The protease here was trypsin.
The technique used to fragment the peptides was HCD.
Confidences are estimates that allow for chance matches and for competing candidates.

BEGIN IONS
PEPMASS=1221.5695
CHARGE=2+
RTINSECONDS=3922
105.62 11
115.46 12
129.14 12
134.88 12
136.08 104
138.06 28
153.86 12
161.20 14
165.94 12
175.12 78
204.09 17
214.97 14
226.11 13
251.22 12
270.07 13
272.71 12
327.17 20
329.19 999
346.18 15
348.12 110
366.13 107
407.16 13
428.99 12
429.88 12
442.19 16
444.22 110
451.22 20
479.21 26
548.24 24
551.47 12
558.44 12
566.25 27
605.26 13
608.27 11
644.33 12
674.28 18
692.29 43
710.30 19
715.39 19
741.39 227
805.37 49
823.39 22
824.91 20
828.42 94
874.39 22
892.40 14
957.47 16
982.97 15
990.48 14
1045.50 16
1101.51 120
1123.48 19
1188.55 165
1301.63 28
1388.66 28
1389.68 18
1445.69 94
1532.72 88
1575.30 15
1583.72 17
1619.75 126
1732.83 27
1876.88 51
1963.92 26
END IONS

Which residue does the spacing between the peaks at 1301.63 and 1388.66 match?
Gap: 87.03 | Match: serine (S) | Residue mass: 87.03

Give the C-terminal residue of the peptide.
Arginine, i.e. R.

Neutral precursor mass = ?
2441.124 Da, where the mass equals 2 times (m/z − 1.00728).

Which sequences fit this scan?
{"DSYLSGSLSSGSLSGSESPSLDPGR": "very strong"}

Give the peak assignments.
y3 at 329.19, y7 at 741.39, y12 at 1188.55, y17 at 1619.75, y11 at 1101.51, y4 at 444.22, b3-H2O at 348.12, b3 at 366.13, Y immonium at 136.08, y15 at 1445.69, y8 at 828.42, y16 at 1532.72, y1 at 175.12, y20 at 1876.88, b8-H2O at 805.37, b7-H2O at 692.29, y13 at 1301.63, y14 at 1388.66, y18 at 1732.83, b5 at 566.25, b4 at 479.21, y21 at 1963.92, b5-H2O at 548.24, b8 at 823.39, a4 at 451.22, b12-H2O at 1123.48, b7 at 710.30, y9 at 957.47, b9-H2O at 892.40, b6-H2O at 605.26, y6 at 644.33

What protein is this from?
mRNA decay activator protein ZFP36L2 (ZFP36L2, P47974), residues 457 to 481.

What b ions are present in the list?
b3, b4, b5, b7 and b8.

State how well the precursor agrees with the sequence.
+2.1 ppm, based on a calculated m/z of 1221.5670.

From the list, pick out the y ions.
y1, y3, y4, y6, y7, y8, y9, y11, y12, y13, y14, y15, y16, y17, y18, y20 and y21.